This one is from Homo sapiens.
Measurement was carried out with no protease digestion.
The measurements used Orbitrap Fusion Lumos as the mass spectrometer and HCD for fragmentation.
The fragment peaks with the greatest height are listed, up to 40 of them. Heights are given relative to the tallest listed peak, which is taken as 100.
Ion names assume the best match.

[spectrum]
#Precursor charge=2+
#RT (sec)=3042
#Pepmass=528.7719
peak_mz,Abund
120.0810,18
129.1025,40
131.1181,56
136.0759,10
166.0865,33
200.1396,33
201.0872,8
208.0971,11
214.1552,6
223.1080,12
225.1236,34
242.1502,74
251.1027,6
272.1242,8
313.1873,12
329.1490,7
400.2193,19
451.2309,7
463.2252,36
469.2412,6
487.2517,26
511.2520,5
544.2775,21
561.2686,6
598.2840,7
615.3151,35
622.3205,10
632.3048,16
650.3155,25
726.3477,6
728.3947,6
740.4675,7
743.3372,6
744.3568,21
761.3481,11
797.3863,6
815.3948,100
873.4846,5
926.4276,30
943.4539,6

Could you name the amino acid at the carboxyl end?
Phenylalanine, written F.

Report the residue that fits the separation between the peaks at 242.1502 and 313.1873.
Observed 71.0371, residue mass 71.0371, matched to alanine (A).

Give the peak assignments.
120.0810 is imm F, 136.0759 is imm Y, 166.0865 is y1, 200.1396 is internal AK, 201.0872 is internal AE, 214.1552 is a2, 223.1080 is internal SY-CO, 225.1236 is b2-NH3, 242.1502 is b2, 251.1027 is internal SY, 272.1242 is internal AEA, 313.1873 is b3, 329.1490 is y2, 400.2193 is internal AEAK, 463.2252 is y8-H2O++, 544.2775 is y4, 598.2840 is y5-NH3, 615.3151 is y5, 726.3477 is y6-H2O, 728.3947 is b7, 744.3568 is y6, 797.3863 is y7-H2O, 815.3948 is y7, 926.4276 is y8-NH3, 943.4539 is y8

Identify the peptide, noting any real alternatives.
LQAEAKSYF
Reliability: 0.99

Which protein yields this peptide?
Apolipoprotein A-II (APOA2, P02652), residues 57 to 65.

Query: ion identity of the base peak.
Peak at m/z 815.3948, assigned y7: the last 7 residues (AEAKSYF), charge 1+.